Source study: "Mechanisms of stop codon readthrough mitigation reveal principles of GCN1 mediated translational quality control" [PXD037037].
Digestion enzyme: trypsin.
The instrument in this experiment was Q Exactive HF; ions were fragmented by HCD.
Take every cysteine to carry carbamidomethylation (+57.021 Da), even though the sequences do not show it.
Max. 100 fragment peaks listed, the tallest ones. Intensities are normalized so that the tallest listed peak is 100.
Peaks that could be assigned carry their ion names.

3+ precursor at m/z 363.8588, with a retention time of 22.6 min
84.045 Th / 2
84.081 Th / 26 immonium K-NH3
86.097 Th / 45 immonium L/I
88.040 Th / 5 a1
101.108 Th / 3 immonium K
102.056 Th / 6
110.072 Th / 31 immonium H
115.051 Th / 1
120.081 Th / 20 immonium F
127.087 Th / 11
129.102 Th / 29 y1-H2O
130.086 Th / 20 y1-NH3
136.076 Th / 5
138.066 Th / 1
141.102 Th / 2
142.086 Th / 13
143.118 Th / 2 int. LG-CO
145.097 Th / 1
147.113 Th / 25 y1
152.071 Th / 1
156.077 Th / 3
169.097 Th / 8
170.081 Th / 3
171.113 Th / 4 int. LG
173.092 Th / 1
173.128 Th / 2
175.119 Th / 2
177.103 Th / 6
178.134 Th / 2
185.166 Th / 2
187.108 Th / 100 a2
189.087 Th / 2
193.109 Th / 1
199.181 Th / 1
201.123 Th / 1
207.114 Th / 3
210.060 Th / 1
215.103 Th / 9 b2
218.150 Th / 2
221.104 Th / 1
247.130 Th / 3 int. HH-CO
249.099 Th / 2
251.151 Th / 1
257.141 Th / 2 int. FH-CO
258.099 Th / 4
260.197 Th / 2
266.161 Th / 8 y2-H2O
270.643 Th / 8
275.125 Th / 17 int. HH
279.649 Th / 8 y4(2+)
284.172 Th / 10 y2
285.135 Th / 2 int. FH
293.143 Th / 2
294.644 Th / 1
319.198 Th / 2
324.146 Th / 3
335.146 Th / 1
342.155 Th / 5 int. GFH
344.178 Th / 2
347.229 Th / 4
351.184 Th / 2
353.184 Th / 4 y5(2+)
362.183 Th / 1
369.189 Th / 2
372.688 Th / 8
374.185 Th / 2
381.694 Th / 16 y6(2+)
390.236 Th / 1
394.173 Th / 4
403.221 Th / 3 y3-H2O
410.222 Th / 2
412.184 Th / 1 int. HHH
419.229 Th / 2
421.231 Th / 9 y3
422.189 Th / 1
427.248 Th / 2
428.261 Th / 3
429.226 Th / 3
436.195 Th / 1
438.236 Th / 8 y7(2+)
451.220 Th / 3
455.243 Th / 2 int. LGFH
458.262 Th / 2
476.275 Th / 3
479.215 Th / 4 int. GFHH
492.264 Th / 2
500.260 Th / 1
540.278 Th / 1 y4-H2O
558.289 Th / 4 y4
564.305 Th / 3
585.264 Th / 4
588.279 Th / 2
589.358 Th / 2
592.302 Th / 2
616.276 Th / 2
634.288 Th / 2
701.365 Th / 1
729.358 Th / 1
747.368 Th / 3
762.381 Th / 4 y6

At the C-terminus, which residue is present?
The residue is lysine (K).

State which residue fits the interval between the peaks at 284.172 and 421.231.
The gap comes to 137.059. The residue that fits is histidine (H), residue mass 137.059.

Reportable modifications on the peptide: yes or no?
No, none.

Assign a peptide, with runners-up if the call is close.
DVLGFHHHK (very high, 99%)

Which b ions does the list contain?
b2.

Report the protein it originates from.
DUF1080 domain-containing protein (pqn-52, G4SL51, Caenorhabditis elegans), residues 165 to 173.

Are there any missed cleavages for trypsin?
The peptide contains none.

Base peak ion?
It is a2 at m/z 187.108: the first 2 residues (DV), charge 1+, minus CO.